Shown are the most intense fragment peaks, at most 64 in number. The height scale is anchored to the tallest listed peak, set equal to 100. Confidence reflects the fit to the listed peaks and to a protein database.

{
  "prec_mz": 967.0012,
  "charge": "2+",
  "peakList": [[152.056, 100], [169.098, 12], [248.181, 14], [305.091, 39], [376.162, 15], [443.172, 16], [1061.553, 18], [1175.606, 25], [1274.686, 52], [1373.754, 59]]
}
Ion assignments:
- 1175.606: y11
- 1274.686: y12
- 1373.754: y13
- 305.091: b3
- 443.172: b5-H2O
Proposed peptide: SC[+57.0215]GVGVVVTIDDIEAAVTK [tentative]
Observed mass: 1931.988 Da

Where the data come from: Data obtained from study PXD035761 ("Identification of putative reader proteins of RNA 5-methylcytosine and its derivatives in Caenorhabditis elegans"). Sample from Caenorhabditis elegans. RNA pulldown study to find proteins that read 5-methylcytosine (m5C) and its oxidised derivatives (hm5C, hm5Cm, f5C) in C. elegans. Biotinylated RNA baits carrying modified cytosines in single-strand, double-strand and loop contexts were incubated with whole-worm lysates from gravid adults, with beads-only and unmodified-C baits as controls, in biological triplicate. Conditions of this sample: material: whole worm lysate, RNA bait pulldown; time: gravid adult; medium: NGM plates with E. coli HB101. Proteins were digested with trypsin. Instrument of acquisition: Q Exactive. Peaks come from MaxQuant's processed lists, in which most multiply charged fragments are given as 1+.